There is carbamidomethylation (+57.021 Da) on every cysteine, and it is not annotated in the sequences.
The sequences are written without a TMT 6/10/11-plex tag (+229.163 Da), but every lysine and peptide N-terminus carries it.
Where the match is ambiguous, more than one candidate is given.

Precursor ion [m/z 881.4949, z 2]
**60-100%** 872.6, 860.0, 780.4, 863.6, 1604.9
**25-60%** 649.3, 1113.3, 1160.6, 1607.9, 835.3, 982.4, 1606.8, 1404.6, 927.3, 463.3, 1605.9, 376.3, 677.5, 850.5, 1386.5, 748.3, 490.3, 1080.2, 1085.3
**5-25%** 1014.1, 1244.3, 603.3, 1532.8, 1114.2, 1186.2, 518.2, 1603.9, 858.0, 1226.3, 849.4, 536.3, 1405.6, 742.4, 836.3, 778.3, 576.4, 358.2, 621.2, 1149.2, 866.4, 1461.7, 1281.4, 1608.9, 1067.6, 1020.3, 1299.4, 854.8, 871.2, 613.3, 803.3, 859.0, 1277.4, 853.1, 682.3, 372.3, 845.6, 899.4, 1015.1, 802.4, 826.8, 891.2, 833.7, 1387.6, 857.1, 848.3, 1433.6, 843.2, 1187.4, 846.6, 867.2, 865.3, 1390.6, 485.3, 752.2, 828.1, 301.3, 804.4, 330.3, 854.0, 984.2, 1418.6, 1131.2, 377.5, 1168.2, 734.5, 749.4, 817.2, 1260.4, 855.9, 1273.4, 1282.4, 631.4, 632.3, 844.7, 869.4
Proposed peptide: AALQEELQ[+0.9840]LCK
P(correct): 99%
Precursor error: +0.2 ppm
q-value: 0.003
Measured neutral mass: 1760.975 Da
Order not fixed by the main ion series: none
Peaks accounted for:
- 301.3: b(1)+
- 358.2: y(1)-H2O+
- 372.3: b(2)+
- 376.3: y(1)+
- 377.5: y(1)+ M+1
- 485.3: b(3)+
- 518.2: y(2)-H2O+
- 536.3: y(2)+
- 613.3: b(4)+
- 631.4: y(3)-H2O+
- 632.3: y(3)-NH3+
- 649.3: y(3)+
- 742.4: b(5)+
- 778.3: y(4)+
- 871.2: b(6)+
- 872.6: parent-H2O++
- 891.2: y(5)+
- 1020.3: y(6)+
- 1113.3: b(8)+
- 1114.2: b(8)+ M+1
- 1277.4: y(8)+
- 1386.5: b(10)+
- 1387.6: b(10)+ M+1
- 1390.6: y(9)+
- 1461.7: y(10)+

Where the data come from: The sample was taken from Homo sapiens. Experimental condition: run type: fraction series; material: hiPSC-derived pancreatic endocrine cells and adult pancreatic islets (mixed in TMT pool); extract: basic pH reversed-phase peptide fraction. Enzymatic digestion was performed using trypsin. Setup: Orbitrap Fusion, CID. MS2 resolution: low (0.5 m/z tolerance).